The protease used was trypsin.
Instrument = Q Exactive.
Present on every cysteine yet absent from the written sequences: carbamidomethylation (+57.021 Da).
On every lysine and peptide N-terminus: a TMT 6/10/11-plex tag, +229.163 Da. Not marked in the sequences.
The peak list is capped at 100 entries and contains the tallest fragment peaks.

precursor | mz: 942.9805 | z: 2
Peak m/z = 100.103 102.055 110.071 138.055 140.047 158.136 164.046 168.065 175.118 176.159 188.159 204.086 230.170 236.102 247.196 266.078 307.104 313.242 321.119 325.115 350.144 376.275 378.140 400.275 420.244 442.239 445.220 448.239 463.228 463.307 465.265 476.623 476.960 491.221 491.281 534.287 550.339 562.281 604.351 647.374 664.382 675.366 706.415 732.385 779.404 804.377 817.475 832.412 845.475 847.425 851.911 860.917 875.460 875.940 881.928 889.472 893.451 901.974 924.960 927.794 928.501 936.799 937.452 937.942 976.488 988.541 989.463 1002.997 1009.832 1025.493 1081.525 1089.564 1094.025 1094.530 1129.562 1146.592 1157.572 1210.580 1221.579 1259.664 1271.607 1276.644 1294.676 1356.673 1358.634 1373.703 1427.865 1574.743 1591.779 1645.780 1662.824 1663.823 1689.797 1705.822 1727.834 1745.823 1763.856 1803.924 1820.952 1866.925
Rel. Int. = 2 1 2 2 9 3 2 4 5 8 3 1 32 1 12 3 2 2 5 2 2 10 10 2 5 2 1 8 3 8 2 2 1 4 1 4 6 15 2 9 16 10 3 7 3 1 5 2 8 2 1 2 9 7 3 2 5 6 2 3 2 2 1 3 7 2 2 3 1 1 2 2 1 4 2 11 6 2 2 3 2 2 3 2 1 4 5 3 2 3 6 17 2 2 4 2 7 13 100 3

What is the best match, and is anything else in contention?
W[+31.9898]NIGLM[+15.9949]NDNSSK 90%

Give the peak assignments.
cleaved tag (230.170); y1 (376.275); a1 (420.244); b1 (448.239); y2 (463.307); a2 (534.287); y3 (550.339); b2 (562.281); a3 (647.374); y4 (664.382); b3 (675.366); b4 (732.385); y5 (779.404); a5 (817.475); b5 (845.475); y6 (893.451); y7-CH4SO (976.488); y8-CH4SO (1089.564); y9-CH4SO (1146.592); b8-CH4SO (1157.572); b8 (1221.579)